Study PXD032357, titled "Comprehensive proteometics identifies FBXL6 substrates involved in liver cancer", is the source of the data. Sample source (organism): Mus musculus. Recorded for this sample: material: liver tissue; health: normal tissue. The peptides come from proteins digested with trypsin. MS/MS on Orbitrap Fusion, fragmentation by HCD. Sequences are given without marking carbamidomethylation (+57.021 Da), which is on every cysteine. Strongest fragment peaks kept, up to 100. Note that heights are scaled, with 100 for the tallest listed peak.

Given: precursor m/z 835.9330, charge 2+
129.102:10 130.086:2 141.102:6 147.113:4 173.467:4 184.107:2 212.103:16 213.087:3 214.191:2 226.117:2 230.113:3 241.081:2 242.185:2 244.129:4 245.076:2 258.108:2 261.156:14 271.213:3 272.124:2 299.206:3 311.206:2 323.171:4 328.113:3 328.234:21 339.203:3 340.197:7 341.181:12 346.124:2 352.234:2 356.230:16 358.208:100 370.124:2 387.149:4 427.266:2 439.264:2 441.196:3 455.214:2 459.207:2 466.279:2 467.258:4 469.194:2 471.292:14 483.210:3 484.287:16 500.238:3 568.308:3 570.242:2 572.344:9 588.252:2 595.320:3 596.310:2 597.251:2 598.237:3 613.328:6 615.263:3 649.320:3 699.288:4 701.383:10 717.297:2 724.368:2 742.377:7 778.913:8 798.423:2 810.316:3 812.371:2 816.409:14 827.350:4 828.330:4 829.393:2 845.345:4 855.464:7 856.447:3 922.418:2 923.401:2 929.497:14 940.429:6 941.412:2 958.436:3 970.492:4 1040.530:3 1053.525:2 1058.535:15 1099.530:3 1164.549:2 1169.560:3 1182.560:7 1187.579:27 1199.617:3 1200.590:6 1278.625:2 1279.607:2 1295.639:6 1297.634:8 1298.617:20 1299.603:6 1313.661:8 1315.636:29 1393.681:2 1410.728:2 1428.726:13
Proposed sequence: K(+114.04)LQEEIDETLPNK (almost certain, 99%)
Formula: C71H119N19O27 | Monoisotopic mass: 1669.8523 Da | Bonds covered: 12 of 12 | Protein match: Cytochrome P450 3A41 (Cyp3a41a, Q9JMA7) | Residues: 331-343 | Species: Mus musculus | Observed mass: 1669.851 Da
Ions assigned: {"147.113": "y1", "261.156": "y2", "358.208": "y3", "471.292": "y4", "572.344": "y5", "701.383": "y6", "816.409": "y7", "929.497": "y8", "1058.535": "y9", "1187.579": "y10", "1315.636": "y11", "1428.726": "y12", "356.230": "b2", "484.287": "b3", "613.328": "b4", "742.377": "b5", "855.464": "b6", "970.492": "b7", "1099.530": "b8", "1200.590": "b9", "1313.661": "b10", "1410.728": "b11", "129.102": "y1-H2O", "130.086": "y1-NH3", "244.129": "y2-NH3", "340.197": "y3-H2O", "341.181": "y3-NH3", "1040.530": "y9-H2O", "1169.560": "y10-H2O", "1297.634": "y11-H2O", "1298.617": "y11-NH3", "649.320": "y11-H2O(2+)", "339.203": "b2-NH3", "466.279": "b3-H2O", "467.258": "b3-NH3", "595.320": "b4-H2O", "596.310": "b4-NH3", "724.368": "b5-H2O", "1182.560": "b9-H2O", "1295.639": "b10-H2O", "1393.681": "b11-NH3", "328.234": "a2", "184.107": "int. PN-CO", "212.103": "int. PN", "230.113": "int. QE-CO", "245.076": "int. DE", "258.108": "int. QE", "328.113": "int. DET-H2O", "346.124": "int. DET", "387.149": "int. QEE", "459.207": "int. IDET", "500.238": "int. LQEE"}